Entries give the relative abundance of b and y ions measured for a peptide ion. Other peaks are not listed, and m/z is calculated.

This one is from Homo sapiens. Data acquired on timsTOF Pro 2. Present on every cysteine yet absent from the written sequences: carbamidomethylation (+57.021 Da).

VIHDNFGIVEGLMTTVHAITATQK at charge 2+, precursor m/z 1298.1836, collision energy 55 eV
350.219=85 <b3>,
447.256=24 <y4>,
465.246=75 <b4>,
548.304=38 <y5>,
579.289=54 <b5>,
661.388=28 <y6>,
726.357=12 <b6>,
732.425=48 <y7>,
783.378=36 <b7>,
869.484=11 <y8>,
896.462=86 <b8>,
968.552=34 <y9>,
995.531=12 <b9>,
1069.600=12 <y10>,
1124.573=12 <b10>,
1170.648=69 <y11>,
1181.595=30 <b11>,
1294.679=26 <b12>,
1301.688=100 <y12>,
1414.772=11 <y13>,
1425.719=40 <b13>,
1471.794=30 <y14>,
1600.836=12 <y15>,
1699.905=27 <y16>

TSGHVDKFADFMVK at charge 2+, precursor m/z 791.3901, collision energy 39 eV
246.181=8 <y2>,
377.222=22 <y3>,
383.167=20 <b4>,
482.236=100 <b5>,
524.290=43 <y4>,
597.263=44 <b6>,
639.317=20 <y5>,
725.358=24 <b7>,
857.423=16 <y7>,
872.426=37 <b8>,
943.463=32 <b9>,
985.518=7 <y8>,
1058.490=7 <b10>,
1100.544=92 <y9>,
1199.613=22 <y10>,
1205.559=37 <b11>,
1336.599=9 <b12>,
1336.672=7 <y11>,
1393.693=16 <y12>,
1435.667=33 <b13>

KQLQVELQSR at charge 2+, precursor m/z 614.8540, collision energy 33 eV
257.161=7 <b2>,
262.151=40 <y2>,
370.245=14 <b3>,
390.210=36 <y3>,
503.294=52 <y4>,
632.336=100 <y5>,
726.414=6 <b6>,
731.405=66 <y6>,
839.499=27 <b7>,
859.463=30 <y7>,
967.557=16 <b8>,
972.547=73 <y8>,
1100.606=51 <y9>

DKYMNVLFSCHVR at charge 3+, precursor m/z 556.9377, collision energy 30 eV
274.187=11 <y2>,
326.642=11 <b5²⁺>,
329.658=13 <y5²⁺>,
376.176=8 <b6²⁺>,
403.192=15 <y6²⁺>,
407.193=18 <b3>,
411.246=8 <y3>,
459.734=11 <y7²⁺>,
506.252=11 <b8²⁺>,
509.269=19 <y8²⁺>,
538.233=11 <b4>,
566.290=7 <y9²⁺>,
571.277=30 <y4>,
631.810=9 <y10²⁺>,
652.276=10 <b5>,
658.309=75 <y5>,
698.313=7 <b11²⁺>,
713.342=13 <y11²⁺>,
751.344=23 <b6>,
805.377=100 <y6>,
864.428=3 <b7>,
918.461=26 <y7>,
1017.530=23 <y8>,
1131.573=17 <y9>,
1262.613=9 <y10>

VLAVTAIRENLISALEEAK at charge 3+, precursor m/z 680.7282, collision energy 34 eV
284.197=31 <b3>,
347.193=30 <y3>,
476.235=24 <y4>,
534.314=24 <b10²⁺>,
589.319=16 <y5>,
590.856=34 <b11²⁺>,
660.356=15 <y6>,
686.875=7 <y12²⁺>,
743.417=33 <y13²⁺>,
747.388=55 <y7>,
778.936=27 <y14²⁺>,
829.460=38 <y15²⁺>,
878.994=52 <y16²⁺>,
914.512=100 <y17²⁺>,
971.054=30 <y18²⁺>,
1180.705=16 <b11>

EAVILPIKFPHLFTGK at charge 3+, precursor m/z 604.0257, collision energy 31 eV
201.087=96 <b2>,
300.155=59 <b3>,
400.227=100 <y7²⁺>,
413.239=45 <b4>,
452.250=78 <y4>,
537.808=74 <y9²⁺>,
565.334=12 <y5>,
623.371=24 <b11²⁺>,
642.877=50 <y11²⁺>,
699.419=30 <y12²⁺>,
702.393=51 <y6>,
799.446=39 <y7>,
946.515=94 <y8>

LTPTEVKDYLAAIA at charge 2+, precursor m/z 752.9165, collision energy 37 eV
274.176=80 <y3>,
312.192=63 <b3>,
345.213=32 <y4>,
542.282=84 <b5>,
641.350=28 <b6>,
769.445=13 <b7>,
864.483=100 <y8>,
884.472=46 <b8>,
963.551=51 <y9>,
1047.536=79 <b9>,
1092.594=51 <y10>,
1193.641=28 <y11>,
1231.657=41 <b11>,
1290.694=16 <y12>,
1302.694=77 <b12>

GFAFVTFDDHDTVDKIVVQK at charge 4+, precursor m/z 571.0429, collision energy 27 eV
473.308=100 <y4>,
569.254=59 <b10²⁺>,
641.362=48 <y11²⁺>,
698.875=32 <y12²⁺>,
829.923=57 <y14²⁺>,
880.447=80 <y15²⁺>,
929.981=17 <y16²⁺>,
1029.630=41 <y9>,
1144.657=61 <y10>

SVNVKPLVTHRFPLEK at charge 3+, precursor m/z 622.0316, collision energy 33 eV
301.151=35 <b3>,
313.187=65 <b6²⁺>,
395.235=20 <y6²⁺>,
400.219=10 <b4>,
486.292=18 <y4>,
514.288=47 <y8²⁺>,
563.822=36 <y9²⁺>,
616.367=26 <b11²⁺>,
620.364=58 <y10²⁺>,
633.361=37 <y5>,
668.890=100 <y11²⁺>,
689.901=50 <b12²⁺>,
732.938=87 <y12²⁺>,
738.451=20 <b7>,
782.472=46 <y13²⁺>,
789.462=8 <y6>,
839.494=20 <y14²⁺>,
859.491=31 <b15²⁺>,
926.521=10 <y7>,
1027.568=25 <y8>,
1126.637=20 <y9>,
1336.774=38 <y11>

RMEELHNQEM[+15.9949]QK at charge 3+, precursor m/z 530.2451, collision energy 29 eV
398.692=72 <b6²⁺>,
417.191=48 <b3>,
422.207=28 <y3>,
455.714=62 <b7²⁺>,
519.743=66 <b8²⁺>,
546.234=100 <b4>,
551.249=29 <y4>,
659.318=30 <b5>,
793.351=27 <y6>,
796.377=28 <b6>,
910.420=29 <b7>

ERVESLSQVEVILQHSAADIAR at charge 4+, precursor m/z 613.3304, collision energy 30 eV
359.240=54 <y3>,
474.267=36 <y4>,
484.749=42 <y9²⁺>,
514.262=26 <b4>,
514.772=63 <b9²⁺>,
541.291=81 <y10²⁺>,
545.304=34 <y5>,
597.833=100 <y11²⁺>,
601.294=34 <b5>,
616.341=63 <y6>,
647.367=31 <y12²⁺>,
703.373=25 <y7>,
711.889=74 <y13²⁺>,
714.378=97 <b6>,
801.410=35 <b7>,
840.432=47 <y8>,
929.469=12 <b8>,
1028.537=12 <b9>,
1081.575=52 <y10>